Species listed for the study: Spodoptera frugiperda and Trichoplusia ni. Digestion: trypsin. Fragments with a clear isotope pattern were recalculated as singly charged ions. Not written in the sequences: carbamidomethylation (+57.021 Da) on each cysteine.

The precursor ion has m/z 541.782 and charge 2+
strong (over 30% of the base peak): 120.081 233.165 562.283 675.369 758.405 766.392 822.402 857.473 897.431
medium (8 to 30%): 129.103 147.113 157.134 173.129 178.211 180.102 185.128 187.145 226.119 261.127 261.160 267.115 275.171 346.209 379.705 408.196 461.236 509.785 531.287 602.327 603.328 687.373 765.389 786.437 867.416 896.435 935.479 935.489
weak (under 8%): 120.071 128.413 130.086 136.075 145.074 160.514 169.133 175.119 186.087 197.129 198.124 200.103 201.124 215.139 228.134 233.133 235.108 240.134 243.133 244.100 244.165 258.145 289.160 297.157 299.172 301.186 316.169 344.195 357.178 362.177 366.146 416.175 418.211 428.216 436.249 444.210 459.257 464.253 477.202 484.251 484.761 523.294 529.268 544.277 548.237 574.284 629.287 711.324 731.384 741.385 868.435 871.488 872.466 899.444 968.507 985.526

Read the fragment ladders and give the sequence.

Precursor m/z 541.782 at 2+ works out to 1081.549 Da neutral mass.

y series | from C-terminus | start H2O + H+ (19.018):
y1 147.113: +128.095 = K
y2 275.171: +128.058 = Q
y3 346.209: +71.038 = A
y4 461.236: +115.027 = D
y5 562.283: +101.047 = T
y6 675.369: +113.086 = L/I
y7 822.402: +147.033 = M(+15.99)
y8 935.489: +113.087 = L/I
What is left from the last y ion to MH+: 147.07 = F

b ladder, starting at 1.007 for a proton, read from the N-terminus:
b2 261.160: +260.153 = a gap that fits F + L/I (order open)
b3 408.196: +147.036 = M(+15.99)

With a calculated mass of 1081.548 Da, FLM(ox)LTDAQK is the matched peptide. These steps cannot tell L from I.

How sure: 99%
Assigned peaks:
y(1): 147.113
y(2): 275.171
y(3): 346.209
y(4): 461.236
y(5): 562.283
y(6): 675.369
y(7): 822.402
y(8): 935.489
b(2): 261.160
b(3): 408.196
y(1)-H2O: 129.103
y(1)-NH3: 130.086
y(2)-NH3: 258.145
y(4)-NH3: 444.210
y(5)-H2O: 544.277
y(7)-CH4SO: 758.405
y(8)-CH4SO: 871.488
b(3)-CH4SO: 344.195
a(2): 233.165
precursor-CH4SO++: 509.785
internal LT-CO: 187.145
internal LT-H2O: 197.129
internal AQ: 200.103
internal LT: 215.139
internal LM(ox)-CO: 233.133
internal LM(ox): 261.127
internal M(ox)LT: 362.177
internal TDAQ: 416.175
internal M(ox)LTD: 477.202
F immonium: 120.081